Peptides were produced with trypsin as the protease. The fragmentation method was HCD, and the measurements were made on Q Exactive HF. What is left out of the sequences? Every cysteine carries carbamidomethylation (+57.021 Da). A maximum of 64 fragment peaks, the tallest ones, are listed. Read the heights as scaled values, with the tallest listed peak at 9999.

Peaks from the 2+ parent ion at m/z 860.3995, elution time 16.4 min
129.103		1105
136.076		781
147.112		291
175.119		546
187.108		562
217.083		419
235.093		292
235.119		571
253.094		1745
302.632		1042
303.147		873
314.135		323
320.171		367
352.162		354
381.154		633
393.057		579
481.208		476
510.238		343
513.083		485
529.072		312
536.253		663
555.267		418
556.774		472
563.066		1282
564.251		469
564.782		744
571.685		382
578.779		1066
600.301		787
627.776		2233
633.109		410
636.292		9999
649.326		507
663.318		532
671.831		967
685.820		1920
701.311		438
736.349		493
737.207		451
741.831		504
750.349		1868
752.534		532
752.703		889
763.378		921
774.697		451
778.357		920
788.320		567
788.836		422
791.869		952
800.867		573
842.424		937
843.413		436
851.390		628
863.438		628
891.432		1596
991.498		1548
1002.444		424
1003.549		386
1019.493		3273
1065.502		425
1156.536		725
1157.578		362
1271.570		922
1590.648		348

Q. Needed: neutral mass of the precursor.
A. Neutral mass: 1718.784 Da; formula: (m/z − 1.00728) × 2.

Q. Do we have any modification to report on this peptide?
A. No.

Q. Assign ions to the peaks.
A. 564.25 y5 | 701.31 y6 +H | 320.17 b2 +YR | 536.25 b4 +SE | 649.33 b5 +L | 763.38 b6 +N | 891.43 b7 +Q | 1019.49 b8 +Q | 1156.54 b9 +H | 578.78 b9^2 | 1271.57 b10 +D | 636.29 b10^2 | 685.82 b11^2 +V | 750.35 b12^2 +E | 800.87 b13^2 +T | 303.15 b2-NH3 | 627.78 b10-NH3^2 | 741.83 b12-NH3^2 | 791.87 b13-H2O^2 | 863.44 a7 | 991.50 a8 | 851.39 parent-H2O^2 | 217.08 internal SE | 253.09 internal HD | 352.16 internal HDV | 381.15 internal QHD | 481.21 internal HDVE | 136.08 immonium Y

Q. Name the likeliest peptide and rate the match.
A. YRSELNQQHDVETT
Confidence: 0.99

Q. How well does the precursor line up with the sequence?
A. The computed m/z is 860.4003; the error is therefore -0.9 ppm.

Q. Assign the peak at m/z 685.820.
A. Identity of m/z 685.820: b11^2 - the first 11 residues (YRSELNQQHDV), charge 2+.

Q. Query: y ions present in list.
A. y5 and y6.

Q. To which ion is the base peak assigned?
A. The ion observed at m/z 636.292 is b10^2. It represents the first 10 residues (YRSELNQQHD), charge 2+.